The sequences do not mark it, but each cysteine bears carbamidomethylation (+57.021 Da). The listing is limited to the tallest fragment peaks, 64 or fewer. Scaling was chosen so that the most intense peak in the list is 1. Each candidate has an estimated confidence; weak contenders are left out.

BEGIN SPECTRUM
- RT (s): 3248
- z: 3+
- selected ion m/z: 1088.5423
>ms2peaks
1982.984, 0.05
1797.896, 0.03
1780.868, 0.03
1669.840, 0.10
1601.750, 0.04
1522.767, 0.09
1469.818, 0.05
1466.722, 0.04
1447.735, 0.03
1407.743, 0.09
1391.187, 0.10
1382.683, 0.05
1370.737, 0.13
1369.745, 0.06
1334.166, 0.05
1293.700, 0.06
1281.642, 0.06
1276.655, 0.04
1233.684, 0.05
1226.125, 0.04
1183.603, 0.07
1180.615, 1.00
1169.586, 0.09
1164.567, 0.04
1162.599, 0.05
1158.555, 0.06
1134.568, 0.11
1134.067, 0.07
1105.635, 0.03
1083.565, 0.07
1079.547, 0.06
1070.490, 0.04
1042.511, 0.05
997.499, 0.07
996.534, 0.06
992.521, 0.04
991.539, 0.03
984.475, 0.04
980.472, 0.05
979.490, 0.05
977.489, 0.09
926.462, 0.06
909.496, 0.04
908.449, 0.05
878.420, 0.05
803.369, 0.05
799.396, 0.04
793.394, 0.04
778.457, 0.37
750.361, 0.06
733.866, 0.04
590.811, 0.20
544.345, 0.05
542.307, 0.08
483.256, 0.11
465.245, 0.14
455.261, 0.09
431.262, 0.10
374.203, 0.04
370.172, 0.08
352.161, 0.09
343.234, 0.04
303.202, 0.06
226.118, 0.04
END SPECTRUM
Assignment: GSGPALNDTLAGQVNAQFDNLPSSMPHIQVGK, probability 99%
PTMs: none
Elemental formula: C140H223N41O47S
Calculated monoisotopic mass: 3262.6041 Da
Error: +0.3 ppm
Explained intensity: 76%
Bonds covered: 21 of 31
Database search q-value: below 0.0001
Order not fixed by the main ion series: G1-A5, G12-V14, N15-A16, P26-H27, V30-K32
Explained peaks: 303.202 -> y3 | 431.262 -> y4 | 544.345 -> y5 | 778.457 -> y7 | 909.496 -> y8 | 996.534 -> y9 | 1083.565 -> y10 | 1180.615 -> y11 | 590.811 -> y11++ | 1293.700 -> y12 | 1407.743 -> y13 | 1522.767 -> y14 | 1669.840 -> y15 | 1797.896 -> y16 | 1982.984 -> y18 | 1134.067 -> y21++ | 1169.586 -> y22++ | 1226.125 -> y23++ | 1276.655 -> y24++ | 1334.166 -> y25++ | 1391.187 -> y26++ | 1447.735 -> y27++ | 370.172 -> b5 | 483.256 -> b6 | 926.462 -> b10 | 997.499 -> b11 | 1281.642 -> b14 | 1466.722 -> b16 | 1162.599 -> y11-H2O | 1780.868 -> y16-NH3 | 1382.683 -> y26-NH3++ | 352.161 -> b5-H2O | 465.245 -> b6-H2O | 908.449 -> b10-H2O | 979.490 -> b11-H2O | 980.472 -> b11-NH3 | 1164.567 -> b13-H2O | 455.261 -> a6 | 226.118 -> int(GPA) | 1134.568 -> y21++ isotope

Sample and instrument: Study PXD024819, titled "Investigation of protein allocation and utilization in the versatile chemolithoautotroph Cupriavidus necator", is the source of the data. The sample was prepared from Cupriavidus necator H16. Sample details: strain: H16 (DSM 428); genome: GCA_000009285.2; material: whole cells; setting: chemostat steady state; medium: minimal medium, ammonium limitation (fructose carbon source); dilution rate: 0.25 per hour. Digestion of the proteins employed trypsin. Precursors were fragmented using HCD; instrument: Q Exactive HF.